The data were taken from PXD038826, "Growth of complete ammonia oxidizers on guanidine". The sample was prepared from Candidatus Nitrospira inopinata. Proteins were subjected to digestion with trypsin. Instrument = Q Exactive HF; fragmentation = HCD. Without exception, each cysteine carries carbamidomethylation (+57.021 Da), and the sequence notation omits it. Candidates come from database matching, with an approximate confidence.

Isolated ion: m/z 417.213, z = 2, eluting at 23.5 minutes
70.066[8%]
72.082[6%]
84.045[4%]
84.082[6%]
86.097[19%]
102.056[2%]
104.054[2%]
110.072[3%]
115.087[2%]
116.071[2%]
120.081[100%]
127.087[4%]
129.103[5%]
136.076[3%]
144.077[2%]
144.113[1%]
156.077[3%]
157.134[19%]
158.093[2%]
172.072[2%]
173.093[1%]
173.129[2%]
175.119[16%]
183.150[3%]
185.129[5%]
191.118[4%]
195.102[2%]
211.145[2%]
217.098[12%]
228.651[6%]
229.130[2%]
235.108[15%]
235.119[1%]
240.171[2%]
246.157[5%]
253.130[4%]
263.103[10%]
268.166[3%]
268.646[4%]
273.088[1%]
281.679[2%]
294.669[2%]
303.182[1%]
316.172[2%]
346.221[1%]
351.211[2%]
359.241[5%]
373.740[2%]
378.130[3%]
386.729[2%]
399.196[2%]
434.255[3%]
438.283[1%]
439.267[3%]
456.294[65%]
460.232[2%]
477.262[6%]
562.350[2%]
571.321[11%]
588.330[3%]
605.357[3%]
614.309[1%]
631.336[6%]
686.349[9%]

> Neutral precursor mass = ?
Evaluating 2 × (m/z − 1.00728) gives 832.411 Da.

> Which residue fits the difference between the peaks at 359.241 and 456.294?
They sit 97.053 apart, and that matches proline (P) (residue mass 97.053).

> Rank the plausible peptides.
FDDPIAR 0.99

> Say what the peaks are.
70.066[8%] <immonium P>
72.082[6%] <none>
84.045[4%] <none>
84.082[6%] <none>
86.097[19%] <immonium L/I>
102.056[2%] <none>
104.054[2%] <none>
110.072[3%] <none>
115.087[2%] <none>
116.071[2%] <none>
120.081[100%] <immonium F>
127.087[4%] <none>
129.103[5%] <none>
136.076[3%] <none>
144.077[2%] <none>
144.113[1%] <none>
156.077[3%] <none>
157.134[19%] <IA-CO internal>
158.093[2%] <y(1)-NH3>
172.072[2%] <none>
173.093[1%] <none>
173.129[2%] <none>
175.119[16%] <y(1)>
183.150[3%] <PI-CO internal>
185.129[5%] <IA internal>
191.118[4%] <none>
195.102[2%] <none>
211.145[2%] <PI internal>
217.098[12%] <none>
228.651[6%] <y(4)++>
229.130[2%] <y(2)-NH3>
235.108[15%] <a(2)>
235.119[1%] <none>
240.171[2%] <none>
246.157[5%] <y(2)>
253.130[4%] <none>
263.103[10%] <b(2)>
268.166[3%] <none>
268.646[4%] <none>
273.088[1%] <none>
281.679[2%] <none>
294.669[2%] <none>
303.182[1%] <none>
316.172[2%] <none>
346.221[1%] <none>
351.211[2%] <none>
359.241[5%] <y(3)>
373.740[2%] <none>
378.130[3%] <b(3)>
386.729[2%] <none>
399.196[2%] <none>
434.255[3%] <none>
438.283[1%] <y(4)-H2O>
439.267[3%] <y(4)-NH3>
456.294[65%] <y(4)>
460.232[2%] <none>
477.262[6%] <none>
562.350[2%] <none>
571.321[11%] <y(5)>
588.330[3%] <none>
605.357[3%] <none>
614.309[1%] <none>
631.336[6%] <none>
686.349[9%] <y(6)>